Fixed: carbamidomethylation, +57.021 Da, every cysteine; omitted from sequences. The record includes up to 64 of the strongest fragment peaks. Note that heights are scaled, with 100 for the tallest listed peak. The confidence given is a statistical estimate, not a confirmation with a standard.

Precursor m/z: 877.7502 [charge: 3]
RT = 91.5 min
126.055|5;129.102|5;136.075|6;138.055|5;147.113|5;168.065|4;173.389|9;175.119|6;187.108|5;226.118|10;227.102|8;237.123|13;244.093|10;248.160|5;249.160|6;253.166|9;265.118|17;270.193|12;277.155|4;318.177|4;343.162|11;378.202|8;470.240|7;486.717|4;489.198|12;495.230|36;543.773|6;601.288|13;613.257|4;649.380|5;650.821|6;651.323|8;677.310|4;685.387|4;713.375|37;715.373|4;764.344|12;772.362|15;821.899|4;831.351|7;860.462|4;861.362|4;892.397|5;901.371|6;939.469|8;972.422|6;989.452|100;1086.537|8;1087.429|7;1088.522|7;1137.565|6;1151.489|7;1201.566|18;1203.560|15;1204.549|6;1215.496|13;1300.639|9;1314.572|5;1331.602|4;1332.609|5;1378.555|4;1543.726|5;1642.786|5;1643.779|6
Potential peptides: {"IRPM(ox)AQPEFDVQDVPQSANDETK": "99%"}
Intensity explained: 75%
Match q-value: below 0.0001
Precursor neutral mass: 2630.229 Da
Residues the ladder does not order: I1-R2, P3-Q6, P7-E8, A18-E21
Fragment annotation:
y1-H2O	129.102
y1	147.113
b3-H2O++	175.119
internal-QP	226.118
internal-PE	227.102
internal-QD	244.093
y2	248.160
b2-NH3	253.166
b2	270.193
internal-DVQ	343.162
b8++	470.240
y9-NH3++	486.717
internal-PEFD	489.198
y9++	495.230
b9++	543.773
b10++	601.288
internal-PQSAND	613.257
b6-CH4SO	649.380
b11++	650.821
b11++ 13C	651.323
y6	677.310
b6	713.375
y7	764.344
b13++	772.362
b14++	821.899
y8	892.397
b8	939.469
y9-NH3	972.422
y9	989.452
b9	1086.537
y10	1088.522
b10-CH4SO	1137.565
b10	1201.566
y11	1203.560
b11	1300.639
y12-NH3	1314.572
y12	1331.602
y12 13C	1332.609
b13	1543.726
b14	1642.786
b14 13C	1643.779

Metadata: Experimental condition: organism: human gut microbiota; material: fecal microbes (stool). enzyme=trypsin. Spectra from Orbitrap Fusion, fragmentation method HCD.